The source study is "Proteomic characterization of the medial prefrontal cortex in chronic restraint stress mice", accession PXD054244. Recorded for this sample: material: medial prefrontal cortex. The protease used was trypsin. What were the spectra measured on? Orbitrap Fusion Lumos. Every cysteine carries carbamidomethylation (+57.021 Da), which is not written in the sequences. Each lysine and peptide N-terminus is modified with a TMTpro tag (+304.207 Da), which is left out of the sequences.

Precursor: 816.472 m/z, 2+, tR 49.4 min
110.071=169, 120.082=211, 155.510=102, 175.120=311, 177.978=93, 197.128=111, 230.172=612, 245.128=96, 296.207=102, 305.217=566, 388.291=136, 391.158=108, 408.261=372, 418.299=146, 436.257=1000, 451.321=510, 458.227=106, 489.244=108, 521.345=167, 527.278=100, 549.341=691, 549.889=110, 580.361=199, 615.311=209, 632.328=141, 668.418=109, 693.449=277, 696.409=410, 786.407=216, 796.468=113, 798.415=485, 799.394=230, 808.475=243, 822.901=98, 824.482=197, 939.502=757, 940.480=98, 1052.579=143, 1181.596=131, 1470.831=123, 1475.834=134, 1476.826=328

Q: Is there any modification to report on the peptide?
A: No modifications to list.

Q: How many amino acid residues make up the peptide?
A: A total of 8 residues.

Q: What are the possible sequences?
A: MLFQDLEK
Reliability: 0.99

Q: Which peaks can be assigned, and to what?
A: 436.26 is b1+ | 939.50 is b5+ | 549.34 is b2+ | 305.22 is intact tag | 451.32 is y1+ | 696.41 is b3+ | 408.26 is a1+ | 693.45 is y3+ | 808.48 is y4+ | 120.08 is immonium F | 580.36 is y2+ | 521.35 is a2+ | 1052.58 is b6+ | 668.42 is a3+

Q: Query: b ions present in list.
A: b1, b2, b3, b5 and b6.

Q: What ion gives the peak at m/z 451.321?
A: Peak m/z 451.321 -> y1+: the last residue (K), charge 1+.

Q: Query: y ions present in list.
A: y1, y2, y3 and y4.

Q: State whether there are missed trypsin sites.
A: No missed cleavages.